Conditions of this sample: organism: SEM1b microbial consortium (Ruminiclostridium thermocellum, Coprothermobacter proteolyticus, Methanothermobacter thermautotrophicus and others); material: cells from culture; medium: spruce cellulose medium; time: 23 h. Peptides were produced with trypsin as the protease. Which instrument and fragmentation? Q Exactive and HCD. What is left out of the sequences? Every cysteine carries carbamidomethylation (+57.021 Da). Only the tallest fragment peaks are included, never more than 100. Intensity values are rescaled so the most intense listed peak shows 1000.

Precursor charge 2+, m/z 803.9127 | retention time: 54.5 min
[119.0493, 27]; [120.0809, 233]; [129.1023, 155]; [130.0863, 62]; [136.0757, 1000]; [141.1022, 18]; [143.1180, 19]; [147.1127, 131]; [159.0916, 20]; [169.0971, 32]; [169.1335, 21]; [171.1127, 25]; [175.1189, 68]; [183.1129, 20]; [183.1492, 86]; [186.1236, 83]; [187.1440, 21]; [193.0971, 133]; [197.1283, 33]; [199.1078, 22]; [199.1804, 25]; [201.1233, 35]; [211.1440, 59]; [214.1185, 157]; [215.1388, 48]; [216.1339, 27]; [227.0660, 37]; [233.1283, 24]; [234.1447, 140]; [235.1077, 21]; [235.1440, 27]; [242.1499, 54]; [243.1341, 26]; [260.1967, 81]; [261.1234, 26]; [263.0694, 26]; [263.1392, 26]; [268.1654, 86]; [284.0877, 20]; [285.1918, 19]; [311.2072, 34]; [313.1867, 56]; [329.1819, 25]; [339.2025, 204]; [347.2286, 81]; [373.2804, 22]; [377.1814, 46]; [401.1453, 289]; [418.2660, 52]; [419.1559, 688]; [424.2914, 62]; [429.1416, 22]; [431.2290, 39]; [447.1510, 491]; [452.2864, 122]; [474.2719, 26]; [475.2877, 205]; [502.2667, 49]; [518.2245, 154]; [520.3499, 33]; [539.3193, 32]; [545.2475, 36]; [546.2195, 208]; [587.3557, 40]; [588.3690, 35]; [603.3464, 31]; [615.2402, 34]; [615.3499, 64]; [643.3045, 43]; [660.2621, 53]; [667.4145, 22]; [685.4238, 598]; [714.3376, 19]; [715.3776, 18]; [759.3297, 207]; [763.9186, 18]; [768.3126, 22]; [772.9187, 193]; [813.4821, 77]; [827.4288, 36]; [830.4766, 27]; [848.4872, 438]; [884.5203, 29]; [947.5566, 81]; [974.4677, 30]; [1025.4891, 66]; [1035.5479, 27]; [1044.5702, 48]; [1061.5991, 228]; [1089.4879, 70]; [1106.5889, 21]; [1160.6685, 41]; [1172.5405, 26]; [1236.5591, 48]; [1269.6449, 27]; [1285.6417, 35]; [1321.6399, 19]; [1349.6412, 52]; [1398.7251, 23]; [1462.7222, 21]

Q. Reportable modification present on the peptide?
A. Yes. What should be reported: cyclisation to pyroglutamate on the N-terminus.

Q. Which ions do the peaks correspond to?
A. 129.1023 y1-H2O; 130.0863 y1-NH3; 136.0757 imm Y; 143.1180 int. IG-CO; 147.1127 y1; 171.1127 int. IG; 183.1129 int. IS-H2O; 183.1492 int. PI-CO; 186.1236 int. VN-CO; 201.1233 int. IS; 211.1440 int. PI; 214.1185 int. VN; 216.1339 y2-H2O; 227.0660 b2; 233.1283 int. YP-CO; 234.1447 y2; 235.1440 int. YV-CO; 242.1499 int. IGA; 261.1234 int. YP; 263.1392 int. YV; 268.1654 int. PIG; 284.0877 b3; 313.1867 int. VNV; 329.1819 int. GAIS; 339.2025 int. PIGA; 347.2286 y3; 377.1814 int. YVN; 418.2660 y4; 419.1559 a4; 429.1416 b4-H2O; 431.2290 int. YPIG; 447.1510 b4; 452.2864 int. PIGAI; 475.2877 y5; 518.2245 a5; 539.3193 int. PIGAIS; 546.2195 b5; 588.3690 y6; 660.2621 b6; 667.4145 y7-H2O; 685.4238 y7; 759.3297 b7; 830.4766 y8-H2O; 848.4872 y8; 947.5566 y9; 1044.5702 y10-NH3; 1061.5991 y10; 1160.6685 y11

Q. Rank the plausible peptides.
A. [Gln->pyro-Glu]-QDGYVNVYPIGAISK
Confidence in the match: 99%

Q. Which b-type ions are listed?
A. b2, b3, b4, b5, b6 and b7.

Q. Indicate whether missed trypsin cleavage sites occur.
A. None present.

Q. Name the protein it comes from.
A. Dihydroorotase (pyrC, A3DE07, Acetivibrio thermocellus), residues 112 to 126.